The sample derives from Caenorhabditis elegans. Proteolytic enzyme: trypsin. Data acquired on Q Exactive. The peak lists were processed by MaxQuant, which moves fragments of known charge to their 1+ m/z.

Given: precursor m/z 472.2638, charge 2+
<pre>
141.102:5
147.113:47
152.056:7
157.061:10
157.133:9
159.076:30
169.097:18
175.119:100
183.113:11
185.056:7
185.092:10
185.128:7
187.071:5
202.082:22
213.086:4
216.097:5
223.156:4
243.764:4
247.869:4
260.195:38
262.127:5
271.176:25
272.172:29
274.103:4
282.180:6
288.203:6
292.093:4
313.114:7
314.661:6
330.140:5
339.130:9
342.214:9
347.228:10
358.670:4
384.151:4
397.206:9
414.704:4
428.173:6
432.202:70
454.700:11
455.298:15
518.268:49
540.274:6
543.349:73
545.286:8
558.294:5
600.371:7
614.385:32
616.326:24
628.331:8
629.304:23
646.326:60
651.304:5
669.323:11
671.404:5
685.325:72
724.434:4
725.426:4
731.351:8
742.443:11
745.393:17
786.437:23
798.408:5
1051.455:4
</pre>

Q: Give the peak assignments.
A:
y5	543.349
y1	147.113
y2	260.195
y6	614.385
b2	202.082
y7	742.443
y3	347.228
b3-NH3	313.114
b2-NH3	185.056
b3	330.140
y7-H2O	724.434
b4-NH3	384.151

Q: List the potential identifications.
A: SNQAPVSLK
Probability correct: 99%